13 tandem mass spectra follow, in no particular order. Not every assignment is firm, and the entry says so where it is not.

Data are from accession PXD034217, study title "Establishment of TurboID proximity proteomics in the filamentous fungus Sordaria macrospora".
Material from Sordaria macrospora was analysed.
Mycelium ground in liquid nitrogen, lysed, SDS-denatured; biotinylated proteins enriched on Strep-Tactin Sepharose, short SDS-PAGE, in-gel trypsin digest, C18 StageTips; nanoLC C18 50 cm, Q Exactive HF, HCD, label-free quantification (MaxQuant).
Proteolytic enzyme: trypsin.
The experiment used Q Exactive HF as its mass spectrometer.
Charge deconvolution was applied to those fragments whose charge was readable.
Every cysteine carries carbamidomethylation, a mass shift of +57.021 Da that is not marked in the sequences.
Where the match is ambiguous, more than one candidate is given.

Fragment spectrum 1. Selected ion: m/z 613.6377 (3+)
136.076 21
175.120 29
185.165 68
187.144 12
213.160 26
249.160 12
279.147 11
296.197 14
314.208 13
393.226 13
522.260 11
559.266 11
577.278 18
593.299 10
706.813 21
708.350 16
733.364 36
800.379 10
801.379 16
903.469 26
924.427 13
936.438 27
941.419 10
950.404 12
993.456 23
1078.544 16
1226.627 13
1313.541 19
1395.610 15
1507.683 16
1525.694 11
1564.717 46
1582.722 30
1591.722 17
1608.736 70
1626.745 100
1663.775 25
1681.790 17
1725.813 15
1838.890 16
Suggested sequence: IVTIVGAEDGLGVECLR with a calcium ion in place of two protons (+37.947 Da); the site is not settled
Conf.: 0.90
Fragment assignments:
| m/z | ion |
|---|---|
| 175.120 | y1 +R |
| 577.278 | y4 +ECL |
| 733.364 | y6 +GV |
| 903.469 | y8 +GL |
| 1313.541 | y12 |
| 706.813 | y13^2+ +V |
| 1525.694 | y14 +I |
| 1626.745 | y15 +T |
| 1725.813 | y16 +V |
| 213.160 | b2 +IV |
| 314.208 | b3 +T |
| 936.438 | b9 |
| 993.456 | b10 +G |
| 559.266 | y4-18 |
| 1395.610 | y13-17 |
| 1507.683 | y14-18 |
| 1608.736 | y15-18 |
| 296.197 | b3-18 |
| 185.165 | a2 |
| 1838.890 | parent |

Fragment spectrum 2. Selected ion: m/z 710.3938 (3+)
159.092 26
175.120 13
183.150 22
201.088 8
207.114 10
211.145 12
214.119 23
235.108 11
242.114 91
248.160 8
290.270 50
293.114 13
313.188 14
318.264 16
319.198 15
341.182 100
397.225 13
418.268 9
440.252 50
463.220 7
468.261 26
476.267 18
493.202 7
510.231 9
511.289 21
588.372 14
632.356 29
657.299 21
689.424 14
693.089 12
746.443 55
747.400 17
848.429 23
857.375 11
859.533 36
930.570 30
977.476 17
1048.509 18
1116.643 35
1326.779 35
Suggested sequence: (fo)-NVVVAYEPIWAIGTGLVATK
Conf.: 0.90
Precursor error: +1.3 ppm
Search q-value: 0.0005
Fragment assignments:
| m/z | ion |
|---|---|
| 248.160 | y2 +TK |
| 319.198 | y3 +A |
| 418.268 | y4 +V |
| 588.372 | y6 +GL |
| 689.424 | y7 +T |
| 746.443 | y8 +G |
| 859.533 | y9 +I |
| 930.570 | y10 +A |
| 1116.643 | y11 +W |
| 1326.779 | y13 +PI |
| 242.114 | b2 +(fo)-NV |
| 341.182 | b3 +V |
| 440.252 | b4 +V |
| 511.289 | b5 +A |
| 214.119 | a2 |
| 313.188 | a3 |
| 183.150 | internal PI-28 |
| 207.114 | internal AY-28 |
| 211.145 | internal PI |
| 235.108 | internal AY |
| 293.114 | internal YE |
| 397.225 | internal PIW |
| 463.220 | internal VAYE |
| 468.261 | internal PIWA |
| 159.092 | immonium W |

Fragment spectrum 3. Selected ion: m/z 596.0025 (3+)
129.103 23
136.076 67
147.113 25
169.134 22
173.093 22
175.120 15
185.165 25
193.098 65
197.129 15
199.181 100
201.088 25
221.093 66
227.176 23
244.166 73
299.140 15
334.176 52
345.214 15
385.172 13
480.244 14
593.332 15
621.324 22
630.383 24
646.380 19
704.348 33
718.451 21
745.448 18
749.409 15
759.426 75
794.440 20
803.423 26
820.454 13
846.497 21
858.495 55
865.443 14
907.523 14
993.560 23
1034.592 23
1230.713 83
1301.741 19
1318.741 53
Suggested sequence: IIEEAPVTIAKPT(fo)TFK
Conf.: 0.45
Other possibilities: IIEEAPVTIAKPTT(fo)FK (0.45)
Fragment assignments under the best match:
| m/z | ion |
|---|---|
| 147.113 | y1 +K |
| 621.324 | y5 |
| 749.409 | y6 +K |
| 820.454 | y7 +A |
| 1034.592 | y9 +TI |
| 1230.713 | y11 +PV |
| 1301.741 | y12 +A |
| 227.176 | b2 +II |
| 129.103 | y1-18 |
| 803.423 | y7-17 |
| 199.181 | a2 |

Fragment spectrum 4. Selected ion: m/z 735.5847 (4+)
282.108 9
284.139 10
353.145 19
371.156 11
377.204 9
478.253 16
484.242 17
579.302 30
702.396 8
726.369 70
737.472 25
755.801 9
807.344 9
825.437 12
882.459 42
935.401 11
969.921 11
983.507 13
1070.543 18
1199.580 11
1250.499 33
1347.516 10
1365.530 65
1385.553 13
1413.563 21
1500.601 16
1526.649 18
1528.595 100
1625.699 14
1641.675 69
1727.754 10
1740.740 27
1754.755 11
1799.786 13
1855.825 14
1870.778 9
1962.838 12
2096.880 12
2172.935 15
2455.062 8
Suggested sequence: DPSAIPWSETGADYIVESTGVFTTTEK with a calcium ion in place of two protons (+37.947 Da) (unlocalised)
Conf.: 0.90
Fragment assignments:
| m/z | ion |
|---|---|
| 377.204 | y3 +TEK |
| 478.253 | y4 +T |
| 579.302 | y5 +T |
| 726.369 | y6 +F |
| 825.437 | y7 +V |
| 882.459 | y8 +G |
| 983.507 | y9 +T |
| 1070.543 | y10 +S |
| 1199.580 | y11 +E |
| 1727.754 | y15 |
| 1855.825 | y17 +GA |
| 2172.935 | y20 +SET |
| 371.156 | b4 |
| 484.242 | b5 +I |
| 1365.530 | b13 |
| 1528.595 | b14 +Y |
| 1641.675 | b15 +I |
| 1740.740 | b16 +V |
| 282.108 | b3-18 |
| 353.145 | b4-18 |
| 1347.516 | b13-18 |
| 2096.880 | b20-18 |
| 1500.601 | a14 |
| 284.139 | internal PW |

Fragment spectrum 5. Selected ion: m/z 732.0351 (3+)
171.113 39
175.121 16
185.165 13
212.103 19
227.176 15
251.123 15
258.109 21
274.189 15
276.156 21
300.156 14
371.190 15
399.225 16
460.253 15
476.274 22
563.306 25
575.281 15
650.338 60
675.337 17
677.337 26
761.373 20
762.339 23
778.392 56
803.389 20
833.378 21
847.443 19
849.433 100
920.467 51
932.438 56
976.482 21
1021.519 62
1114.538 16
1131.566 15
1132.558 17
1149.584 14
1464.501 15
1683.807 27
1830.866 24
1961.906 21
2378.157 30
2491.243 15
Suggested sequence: VALDFEQEIQTAAQSSSLEK
Conf.: 0.99
Precursor error: +1.5 ppm
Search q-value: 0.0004
Specificity: one end was not made by the enzyme
Fragment assignments:
| m/z | ion |
|---|---|
| 276.156 | y2 +EK |
| 476.274 | y4 +SL |
| 563.306 | y5 +S |
| 650.338 | y6 +S |
| 778.392 | y7 +Q |
| 849.433 | y8 +A |
| 920.467 | y9 +A |
| 1021.519 | y10 +T |
| 1149.584 | y11 +Q |
| 171.113 | b2 +VA |
| 399.225 | b4 +LD |
| 675.337 | b6 +FE |
| 803.389 | b7 +Q |
| 932.438 | b8 +E |
| 761.373 | y7-17 |
| 1131.566 | y11-18 |
| 1132.558 | y11-17 |
| 258.109 | internal EQ |
| 300.156 | internal ALD |
| 371.190 | internal QEI |

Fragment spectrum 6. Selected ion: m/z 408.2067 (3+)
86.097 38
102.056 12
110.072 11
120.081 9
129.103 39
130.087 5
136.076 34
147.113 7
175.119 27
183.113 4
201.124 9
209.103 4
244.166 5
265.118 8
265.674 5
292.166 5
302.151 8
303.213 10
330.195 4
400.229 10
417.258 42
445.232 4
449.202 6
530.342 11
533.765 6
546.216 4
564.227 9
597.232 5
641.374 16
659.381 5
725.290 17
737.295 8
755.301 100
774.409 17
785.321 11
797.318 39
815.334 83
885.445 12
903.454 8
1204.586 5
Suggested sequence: (fo)-KYEDEINKR
Conf.: 0.70
Other possibilities: K(fo)YEDEINKR (0.05)
Fragment assignments under the best match:
| m/z | ion |
|---|---|
| 175.119 | y1 +R |
| 303.213 | y2 +K |
| 417.258 | y3 +N |
| 530.342 | y4 +I |
| 265.674 | y4^2+ |
| 659.381 | y5 +E |
| 330.195 | y5^2+ |
| 774.409 | y6 +D |
| 903.454 | y7 +E |
| 533.765 | y8^2+ +Y |
| 449.202 | b3 +(fo)-KYE |
| 564.227 | b4 +D |
| 400.229 | y3-17 |
| 641.374 | y5-18 |
| 885.445 | y7-18 |
| 302.151 | b2-18 |
| 546.216 | b4-18 |
| 129.103 | a1 |
| 292.166 | a2 |
| 86.097 | immonium L/I |
| 102.056 | immonium E |
| 136.076 | immonium Y |

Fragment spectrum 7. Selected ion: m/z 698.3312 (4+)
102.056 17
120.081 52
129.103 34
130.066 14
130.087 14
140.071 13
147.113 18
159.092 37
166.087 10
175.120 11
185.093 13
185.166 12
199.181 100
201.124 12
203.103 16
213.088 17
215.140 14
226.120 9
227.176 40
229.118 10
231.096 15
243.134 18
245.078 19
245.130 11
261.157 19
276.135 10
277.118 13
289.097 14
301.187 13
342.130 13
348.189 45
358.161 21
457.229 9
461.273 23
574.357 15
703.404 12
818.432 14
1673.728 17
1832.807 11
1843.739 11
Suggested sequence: LLETEAFEDNTITTGWLDELISNK plus a calcium ion in place of two protons (+37.947 Da), site not determined
Conf.: 0.40
Fragment assignments:
| m/z | ion |
|---|---|
| 147.113 | y1 +K |
| 261.157 | y2 +N |
| 348.189 | y3 +S |
| 461.273 | y4 +I |
| 574.357 | y5 +L |
| 703.404 | y6 +E |
| 818.432 | y7 +D |
| 227.176 | b2 +LL |
| 1673.728 | b15 |
| 129.103 | y1-18 |
| 130.087 | y1-17 |
| 166.087 | y3-17^2+ |
| 199.181 | a2 |
| 185.093 | internal TT-18 |
| 201.124 | internal IS |
| 203.103 | internal TT |
| 213.088 | internal ET-18 |
| 215.140 | internal TI |
| 229.118 | internal LD |
| 231.096 | internal ET |
| 243.134 | internal LE |
| 245.078 | internal DE |
| 358.161 | internal LDE |
| 102.056 | immonium E |
| 120.081 | immonium F |
| 159.092 | immonium W |

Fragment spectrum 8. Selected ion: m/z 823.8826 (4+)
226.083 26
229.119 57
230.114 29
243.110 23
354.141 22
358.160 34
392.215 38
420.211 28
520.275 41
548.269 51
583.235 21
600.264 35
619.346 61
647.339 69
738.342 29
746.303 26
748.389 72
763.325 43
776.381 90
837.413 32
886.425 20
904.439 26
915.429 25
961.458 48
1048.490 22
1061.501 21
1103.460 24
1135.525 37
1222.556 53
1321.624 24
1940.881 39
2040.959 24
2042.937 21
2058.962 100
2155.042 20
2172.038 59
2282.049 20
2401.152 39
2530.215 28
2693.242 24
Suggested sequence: DIENQYETQITQIEHEVSSSGQEVQS(fo)SAK
Conf.: 0.45
Other possibilities: DIENQYETQITQIEHEVSSSGQEVQSS(fo)AK (0.40)
Fragment assignments under the best match:
| m/z | ion |
|---|---|
| 420.211 | y4 |
| 548.269 | y5 +Q |
| 647.339 | y6 +V |
| 776.381 | y7 +E |
| 904.439 | y8 +Q |
| 961.458 | y9 +G |
| 1048.490 | y10 +S |
| 1135.525 | y11 +S |
| 1222.556 | y12 +S |
| 1321.624 | y13 +V |
| 915.429 | y17^2+ |
| 2058.962 | y19 +TQ |
| 2172.038 | y20 +I |
| 2401.152 | y22 +TQ |
| 2530.215 | y23 +E |
| 2693.242 | y24 +Y |
| 229.119 | b2 +DI |
| 358.160 | b3 +E |
| 600.264 | b5 +NQ |
| 763.325 | b6 +Y |
| 886.425 | y8-18 |
| 1940.881 | y18-17 |
| 2040.959 | y19-18 |
| 583.235 | b5-17 |
| 746.303 | b6-17 |
| 1103.460 | b9-18 |
| 230.114 | internal TQ |
| 243.110 | internal NQ |

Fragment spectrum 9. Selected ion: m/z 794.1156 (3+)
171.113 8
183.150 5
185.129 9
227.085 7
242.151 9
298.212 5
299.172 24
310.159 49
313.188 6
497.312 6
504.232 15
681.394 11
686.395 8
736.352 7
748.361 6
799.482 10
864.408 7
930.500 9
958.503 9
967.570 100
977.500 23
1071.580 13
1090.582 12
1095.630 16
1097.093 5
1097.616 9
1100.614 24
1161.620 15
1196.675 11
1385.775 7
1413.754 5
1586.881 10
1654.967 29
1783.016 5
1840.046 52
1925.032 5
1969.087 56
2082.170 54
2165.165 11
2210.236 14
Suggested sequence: none found

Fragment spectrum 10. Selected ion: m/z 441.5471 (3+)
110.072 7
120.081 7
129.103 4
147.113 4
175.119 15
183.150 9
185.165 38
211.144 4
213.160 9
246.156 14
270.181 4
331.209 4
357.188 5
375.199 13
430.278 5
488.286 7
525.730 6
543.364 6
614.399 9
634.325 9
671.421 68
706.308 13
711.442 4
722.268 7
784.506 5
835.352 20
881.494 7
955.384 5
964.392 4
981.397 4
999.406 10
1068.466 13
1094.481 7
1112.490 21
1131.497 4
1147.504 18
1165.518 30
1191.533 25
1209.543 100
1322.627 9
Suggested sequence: LPLTQDEIEAR, carrying a calcium ion in place of two protons (+37.947 Da) at an undetermined site
Conf.: 0.90
Fragment assignments:
| m/z | ion |
|---|---|
| 175.119 | y1 +R |
| 246.156 | y2 +A |
| 375.199 | y3 +E |
| 488.286 | y4 +I |
| 999.406 | y8 |
| 1112.490 | y9 +L |
| 1209.543 | y10 +P |
| 211.144 | b2 +LP |
| 706.308 | b6 |
| 835.352 | b7 +E |
| 357.188 | y3-18 |
| 981.397 | y8-18 |
| 1094.481 | y9-18 |
| 1191.533 | y10-18 |
| 1131.497 | b10-17 |
| 183.150 | a2 |
| 1322.627 | parent |
| 722.268 | internal PLTQD(ca)E |

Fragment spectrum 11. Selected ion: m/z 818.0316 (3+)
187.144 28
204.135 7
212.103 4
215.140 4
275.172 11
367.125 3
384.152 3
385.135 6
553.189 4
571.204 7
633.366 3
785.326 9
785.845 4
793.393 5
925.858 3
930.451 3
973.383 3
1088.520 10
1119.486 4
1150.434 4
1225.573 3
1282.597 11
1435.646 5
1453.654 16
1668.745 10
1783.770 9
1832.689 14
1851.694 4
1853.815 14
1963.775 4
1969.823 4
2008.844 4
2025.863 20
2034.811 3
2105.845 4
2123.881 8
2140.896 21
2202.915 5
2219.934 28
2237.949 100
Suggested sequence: TIPN(deam)GDADVDGNGHGTHCSGTIAGK
Conf.: 0.70
Other possibilities: TIPNGDADVDGN(deam)GHGTHCSGTIAGK (0.15)
Fragment assignments under the best match:
| m/z | ion |
|---|---|
| 204.135 | y2 +GK |
| 275.172 | y3 +A |
| 633.366 | y7 |
| 793.393 | y8 +C |
| 930.451 | y9 +H |
| 1088.520 | y11 +GT |
| 1225.573 | y12 +H |
| 1282.597 | y13 +G |
| 1453.654 | y15 +GN |
| 1853.815 | y19 |
| 2025.863 | y21 +GD |
| 2140.896 | y22 +N(deam) |
| 2237.949 | y23 +P |
| 1119.486 | y23^2+ |
| 215.140 | b2 +TI |
| 785.326 | b8 |
| 1963.775 | b20 |
| 1435.646 | y15-18 |
| 2008.844 | y21-17 |
| 2123.881 | y22-17 |
| 2219.934 | y23-18 |
| 973.383 | b20-18^2+ |
| 187.144 | a2 |
| 385.135 | internal PN(deam)GD |
| 571.204 | internal PN(deam)GDAD |

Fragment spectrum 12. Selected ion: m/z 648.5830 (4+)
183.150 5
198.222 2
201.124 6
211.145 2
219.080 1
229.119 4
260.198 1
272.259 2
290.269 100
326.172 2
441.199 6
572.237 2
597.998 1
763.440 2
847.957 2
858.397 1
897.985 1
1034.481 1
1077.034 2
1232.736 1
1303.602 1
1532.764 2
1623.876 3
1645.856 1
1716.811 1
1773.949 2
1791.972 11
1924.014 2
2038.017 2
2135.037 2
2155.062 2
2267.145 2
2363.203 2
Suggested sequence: VEPIDDMPAGNIVGLVGIDQFLLK plus a calcium ion in place of two protons (+37.947 Da), site not determined
Conf.: 0.40
Fragment assignments:
| m/z | ion |
|---|---|
| 260.198 | y2 +LK |
| 1623.876 | y15 |
| 847.957 | y16^2+ +A |
| 1791.972 | y17 +P |
| 2038.017 | y19 +DM |
| 1077.034 | y20^2+ +D |
| 2363.203 | y22 +PI |
| 229.119 | b2 +VE |
| 326.172 | b3 +P |
| 1773.949 | y17-18 |
| 2135.037 | y20-18 |
| 201.124 | a2 |
| 441.199 | internal PIDD |
| 572.237 | internal PIDDM |

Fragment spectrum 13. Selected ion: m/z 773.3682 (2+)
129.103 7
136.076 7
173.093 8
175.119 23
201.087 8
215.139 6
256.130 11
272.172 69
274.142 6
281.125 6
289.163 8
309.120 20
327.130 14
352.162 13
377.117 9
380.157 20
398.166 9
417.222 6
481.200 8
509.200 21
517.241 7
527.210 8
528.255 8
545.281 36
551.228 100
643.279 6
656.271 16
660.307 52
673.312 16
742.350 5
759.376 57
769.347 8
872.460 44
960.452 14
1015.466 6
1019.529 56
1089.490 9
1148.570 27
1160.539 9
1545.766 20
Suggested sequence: N(-nh3)AGTAEFLVDQQNR
Conf.: 0.70
Fragment assignments:
| m/z | ion |
|---|---|
| 175.119 | y1 +R |
| 289.163 | y2 +N |
| 417.222 | y3 +Q |
| 545.281 | y4 +Q |
| 660.307 | y5 +D |
| 759.376 | y6 +V |
| 872.460 | y7 +L |
| 1019.529 | y8 +F |
| 1148.570 | y9 +E |
| 327.130 | b4 |
| 398.166 | b5 +A |
| 527.210 | b6 +E |
| 528.255 | y4-17 |
| 643.279 | y5-17 |
| 742.350 | y6-17 |
| 309.120 | b4-18 |
| 380.157 | b5-18 |
| 509.200 | b6-18 |
| 656.271 | b7-18 |
| 769.347 | b8-18 |
| 173.093 | internal TA |
| 201.087 | internal AE |